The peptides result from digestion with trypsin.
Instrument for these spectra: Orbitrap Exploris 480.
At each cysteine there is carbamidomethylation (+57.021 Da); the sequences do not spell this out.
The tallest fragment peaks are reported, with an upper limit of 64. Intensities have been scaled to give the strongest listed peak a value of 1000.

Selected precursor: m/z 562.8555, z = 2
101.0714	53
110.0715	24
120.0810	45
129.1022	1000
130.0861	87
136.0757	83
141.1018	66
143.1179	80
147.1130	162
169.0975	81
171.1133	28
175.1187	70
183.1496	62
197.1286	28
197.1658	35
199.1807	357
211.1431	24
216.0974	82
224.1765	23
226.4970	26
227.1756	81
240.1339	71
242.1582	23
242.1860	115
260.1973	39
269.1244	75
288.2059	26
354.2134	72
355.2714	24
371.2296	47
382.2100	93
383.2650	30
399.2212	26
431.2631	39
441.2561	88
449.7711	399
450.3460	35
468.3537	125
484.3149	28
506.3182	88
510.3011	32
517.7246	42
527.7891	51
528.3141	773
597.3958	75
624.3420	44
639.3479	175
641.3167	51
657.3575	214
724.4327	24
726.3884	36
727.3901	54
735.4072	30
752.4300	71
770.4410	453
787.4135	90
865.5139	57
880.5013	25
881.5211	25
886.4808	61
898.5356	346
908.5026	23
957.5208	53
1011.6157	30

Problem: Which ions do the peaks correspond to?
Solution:
m/z 129.10: y(1)-H2O+
m/z 528.31: y(5)+
m/z 770.44: y(7)+
m/z 449.77: y(8)++
m/z 199.18: a(2)+
m/z 898.54: y(8)+
m/z 657.36: y(6)+
m/z 639.35: y(6)-H2O+
m/z 147.11: y(1)+
m/z 468.35: b(4)+
m/z 242.19: y(2)-H2O+
m/z 382.21: int(PGNI)
m/z 506.32: y(9)++
m/z 441.26: y(8)-NH3++
m/z 130.09: y(1)-NH3+
m/z 227.18: b(2)+
m/z 597.40: b(5)+
m/z 269.12: int(PGN)
m/z 752.43: y(7)-H2O+
m/z 865.51: b(8)+
m/z 371.23: int(KLE)
m/z 260.20: y(2)+
m/z 431.26: y(4)+
m/z 450.35: b(4)-H2O+
m/z 1011.62: y(9)+
m/z 484.31: int(LKLE)
m/z 355.27: b(3)+

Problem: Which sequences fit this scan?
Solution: {"LLKLEPGNIK": 0.99}

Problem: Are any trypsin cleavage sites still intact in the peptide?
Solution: 1: after K3.

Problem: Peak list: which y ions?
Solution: y1, y2, y4, y5, y6, y7, y8 and y9.

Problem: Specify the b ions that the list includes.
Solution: b2, b3, b4, b5 and b8.

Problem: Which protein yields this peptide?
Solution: Protein DIA2 (DIA2, Q08496), residues 104 to 113.